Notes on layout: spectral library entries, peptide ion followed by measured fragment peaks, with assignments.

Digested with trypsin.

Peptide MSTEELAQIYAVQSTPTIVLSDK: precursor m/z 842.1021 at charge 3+
• 181.097:9
• 191.085:8 (a2)
• 200.103:12 (internal-AQ)
• 207.113:10 (internal-YA-CO)
• 219.080:9 (b2)
• 228.135:24 (internal-VQ)
• 231.097:8 (internal-TE)
• 235.108:15 (internal-YA)
• 247.075:8
• 258.091:8
• 262.145:9
• 277.155:7 (internal-IY)
• 299.172:11 (internal-AVQ)
• 302.117:9 (b3-H2O)
• 312.192:10 (internal-PTI)
• 313.188:14 (internal-LAQ)
• 333.192:13
• 348.192:12 (internal-IYA)
• 349.171:25 (y3)
• 376.117:11
• 401.203:9
• 411.260:16 (internal-PTIV)
• 447.176:7 (internal-STEE)
• 462.256:34 (y4)
• 561.326:27 (y5)
• 613.292:13
• 631.296:13
• 664.330:11
• 673.288:8 (b6-H2O)
• 674.404:8 (y6)
• 688.317:8
• 691.296:9 (b6)
• 760.346:13
• 762.335:14 (b7)
• 824.367:11
• 854.388:10
• 865.440:9
• 872.516:99 (y8)
• 874.533:11
• 890.394:36 (b8)
• 921.416:100
• 945.403:9
• 967.459:9
• 973.559:35 (y9)
• 985.467:11 (b9-H2O)
• 990.443:9
• 1003.477:43 (b9)
• 1008.446:78
• 1024.561:8
• 1060.591:75 (y10)
• 1063.573:19
• 1074.472:10
• 1092.455:14
• 1105.466:8
• 1121.531:33
• 1170.641:8 (y11-H2O)
• 1171.632:27 (y11-NH3)
• 1188.650:31 (y11)
• 1192.568:15
• 1237.578:9 (b11)
• 1287.711:16 (y12)
• 1306.611:24
• 1358.741:10
• 1390.636:11
Chance of being right: 0.99